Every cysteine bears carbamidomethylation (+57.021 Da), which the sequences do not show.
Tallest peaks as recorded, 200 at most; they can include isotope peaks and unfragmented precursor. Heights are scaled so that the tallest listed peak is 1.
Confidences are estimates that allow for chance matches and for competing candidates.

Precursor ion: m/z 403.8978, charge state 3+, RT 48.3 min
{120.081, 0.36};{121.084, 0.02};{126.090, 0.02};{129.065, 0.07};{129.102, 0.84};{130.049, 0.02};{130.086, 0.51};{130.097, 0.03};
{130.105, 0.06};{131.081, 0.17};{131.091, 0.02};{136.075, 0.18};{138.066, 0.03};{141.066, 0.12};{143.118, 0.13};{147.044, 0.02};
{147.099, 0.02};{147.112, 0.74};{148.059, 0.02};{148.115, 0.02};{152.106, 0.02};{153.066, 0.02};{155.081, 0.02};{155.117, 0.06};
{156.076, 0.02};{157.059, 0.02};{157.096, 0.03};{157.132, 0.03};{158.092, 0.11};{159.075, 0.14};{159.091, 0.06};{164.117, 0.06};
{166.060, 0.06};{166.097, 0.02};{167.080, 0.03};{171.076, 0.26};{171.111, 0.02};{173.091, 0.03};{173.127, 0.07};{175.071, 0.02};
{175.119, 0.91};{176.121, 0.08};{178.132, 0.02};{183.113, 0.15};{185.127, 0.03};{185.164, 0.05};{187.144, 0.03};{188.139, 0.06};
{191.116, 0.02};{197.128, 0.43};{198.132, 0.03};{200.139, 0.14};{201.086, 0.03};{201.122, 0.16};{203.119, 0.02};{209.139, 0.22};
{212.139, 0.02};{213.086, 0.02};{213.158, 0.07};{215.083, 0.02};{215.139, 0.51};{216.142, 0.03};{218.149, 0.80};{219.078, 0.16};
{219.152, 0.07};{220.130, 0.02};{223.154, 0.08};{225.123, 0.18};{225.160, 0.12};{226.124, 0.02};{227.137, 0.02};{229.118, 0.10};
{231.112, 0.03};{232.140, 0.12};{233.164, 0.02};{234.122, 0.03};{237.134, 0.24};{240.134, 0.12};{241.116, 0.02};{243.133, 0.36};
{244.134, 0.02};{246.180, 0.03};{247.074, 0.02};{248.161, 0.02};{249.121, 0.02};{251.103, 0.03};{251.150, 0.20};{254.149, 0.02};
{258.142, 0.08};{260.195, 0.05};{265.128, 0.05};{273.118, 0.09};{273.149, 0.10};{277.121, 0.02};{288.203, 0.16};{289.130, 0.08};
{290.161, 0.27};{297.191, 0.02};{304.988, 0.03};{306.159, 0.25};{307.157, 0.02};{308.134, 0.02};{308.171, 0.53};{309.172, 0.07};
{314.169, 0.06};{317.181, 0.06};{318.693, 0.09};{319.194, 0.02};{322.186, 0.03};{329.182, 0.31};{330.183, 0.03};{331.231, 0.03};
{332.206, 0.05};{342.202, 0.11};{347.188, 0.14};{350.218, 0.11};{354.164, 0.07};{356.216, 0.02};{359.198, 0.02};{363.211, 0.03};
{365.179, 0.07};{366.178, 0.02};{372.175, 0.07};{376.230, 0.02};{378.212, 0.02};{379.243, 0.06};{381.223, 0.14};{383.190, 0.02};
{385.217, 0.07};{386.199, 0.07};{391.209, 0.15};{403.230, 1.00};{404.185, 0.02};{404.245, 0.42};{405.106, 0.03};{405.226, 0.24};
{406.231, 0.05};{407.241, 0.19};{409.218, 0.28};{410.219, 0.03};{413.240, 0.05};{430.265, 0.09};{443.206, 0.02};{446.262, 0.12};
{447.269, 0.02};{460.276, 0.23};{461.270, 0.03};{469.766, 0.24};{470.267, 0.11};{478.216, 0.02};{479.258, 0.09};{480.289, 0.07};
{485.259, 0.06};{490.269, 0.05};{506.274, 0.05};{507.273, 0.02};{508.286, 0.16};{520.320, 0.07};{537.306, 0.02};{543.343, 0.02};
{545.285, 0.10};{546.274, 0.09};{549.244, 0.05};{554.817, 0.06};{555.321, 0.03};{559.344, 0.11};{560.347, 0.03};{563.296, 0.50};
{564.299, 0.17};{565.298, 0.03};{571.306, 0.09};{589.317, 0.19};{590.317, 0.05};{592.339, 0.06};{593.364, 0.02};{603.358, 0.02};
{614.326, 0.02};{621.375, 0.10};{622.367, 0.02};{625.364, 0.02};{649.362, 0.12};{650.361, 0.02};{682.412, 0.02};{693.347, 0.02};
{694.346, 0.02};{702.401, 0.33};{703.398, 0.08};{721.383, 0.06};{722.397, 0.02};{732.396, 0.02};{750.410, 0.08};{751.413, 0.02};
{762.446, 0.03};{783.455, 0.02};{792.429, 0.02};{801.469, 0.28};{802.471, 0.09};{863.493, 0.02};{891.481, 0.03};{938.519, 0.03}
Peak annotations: 147.112 [y(1) +K]; 218.149 [y(2) +A]; 347.188 [y(3) +E]; 460.276 [y(4) +L]; 589.317 [y(5) +E]; 702.401 [y(6) +L]; 801.469 [y(7) +V]; 938.519 [y(8) +H]; 469.766 [y(8)^2]; 554.817 [y(10)^2 +GL]; 159.075 [b(2) +TG]; 409.218 [b(4) +LH]; 508.286 [b(5) +V]; 621.375 [b(6) +L]; 750.410 [b(7) +E]; 863.493 [b(8) +L]; 129.102 [y(1)-H2O]; 130.086 [y(1)-NH3]; 200.139 [y(2)-H2O]; 201.122 [y(2)-NH3]; 329.182 [y(3)-H2O]; 571.306 [y(5)-H2O]; 783.455 [y(7)-H2O]; 141.066 [b(2)-H2O]; 254.149 [b(3)-H2O]; 391.209 [b(4)-H2O]; 490.269 [b(5)-H2O]; 603.358 [b(6)-H2O]; 732.396 [b(7)-H2O]; 131.081 [a(2)]; 381.223 [a(4)]; 480.289 [a(5)]; 308.171 [internal GLH]; 314.169 [internal LEA]; 342.202 [internal VLE]; 350.218 [internal LHV]; 354.164 [internal ELE-H2O]; 356.216 [internal LEL]; 372.175 [internal ELE]; 407.241 [internal GLHV]; 479.258 [internal HVLE]; 485.259 [internal LELE]; 148.115 [y(1) 13C]; 219.152 [y(2) 13C]; 309.172 [internal GLH 13C]; 330.183 [y(3)-H2O 13C]; 410.219 [b(4) 13C]; 470.267 [y(8)^2 13C]; 555.321 [y(10)^2 13C]; 590.317 [y(5) 13C]; 703.398 [y(6) 13C]; 751.413 [b(7) 13C]; 802.471 [y(7) 13C]
Interpretation: TGLHVLELEAK, probability 99%
Elemental formula: C54H92N14O17; Error: -4.1 ppm; Taxon: Mus musculus; Neutral mass: 1208.672 Da; Order not fixed by the main ion series: none

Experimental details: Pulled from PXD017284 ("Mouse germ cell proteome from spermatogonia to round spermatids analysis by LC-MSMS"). Source species: Mus musculus. The sample: material: male germ cells; time: round spermatids; fraction: fraction 1. The enzyme used for digestion was trypsin. Fragmentation was carried out by HCD, with Q Exactive HF as the instrument.